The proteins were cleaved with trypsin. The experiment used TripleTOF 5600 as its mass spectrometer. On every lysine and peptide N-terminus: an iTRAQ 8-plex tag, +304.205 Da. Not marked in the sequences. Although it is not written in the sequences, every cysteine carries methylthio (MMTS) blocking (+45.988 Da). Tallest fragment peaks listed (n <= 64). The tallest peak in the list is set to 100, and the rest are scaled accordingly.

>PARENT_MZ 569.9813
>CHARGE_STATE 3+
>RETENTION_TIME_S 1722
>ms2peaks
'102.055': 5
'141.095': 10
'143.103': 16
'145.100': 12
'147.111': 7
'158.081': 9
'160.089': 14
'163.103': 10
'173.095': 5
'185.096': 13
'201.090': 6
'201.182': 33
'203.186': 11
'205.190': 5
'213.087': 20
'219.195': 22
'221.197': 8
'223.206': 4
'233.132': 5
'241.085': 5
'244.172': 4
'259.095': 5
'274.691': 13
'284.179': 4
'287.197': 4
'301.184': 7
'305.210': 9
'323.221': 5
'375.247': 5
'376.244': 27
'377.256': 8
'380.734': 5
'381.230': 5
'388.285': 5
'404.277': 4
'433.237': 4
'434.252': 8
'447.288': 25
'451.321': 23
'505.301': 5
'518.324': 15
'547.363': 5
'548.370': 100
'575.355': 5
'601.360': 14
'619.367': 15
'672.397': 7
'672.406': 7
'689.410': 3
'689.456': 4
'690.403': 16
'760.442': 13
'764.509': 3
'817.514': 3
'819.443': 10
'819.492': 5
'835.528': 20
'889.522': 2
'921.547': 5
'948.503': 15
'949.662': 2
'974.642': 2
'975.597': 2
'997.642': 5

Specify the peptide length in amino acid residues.
11 residues in total.

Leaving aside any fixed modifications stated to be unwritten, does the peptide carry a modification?
No modification to report.

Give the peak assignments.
[(451.321, "y1 +K"), (548.370, "y2 +P"), (274.691, "y2++"), (760.442, "y4 +PD"), (380.734, "y4++"), (376.244, "b1 +A"), (447.288, "b2 +A"), (518.324, "b3 +A"), (619.367, "b4 +T"), (690.403, "b5 +A"), (819.443, "b6 +E"), (948.503, "b7 +E"), (601.360, "b4-H2O"), (672.397, "b5-H2O"), (213.087, "PD internal"), (259.095, "EE internal"), (102.055, "immonium E"), (305.210, "tag ion")]

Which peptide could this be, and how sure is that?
{"AAATAEEPDPK": "99%"}

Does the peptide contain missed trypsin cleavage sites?
None.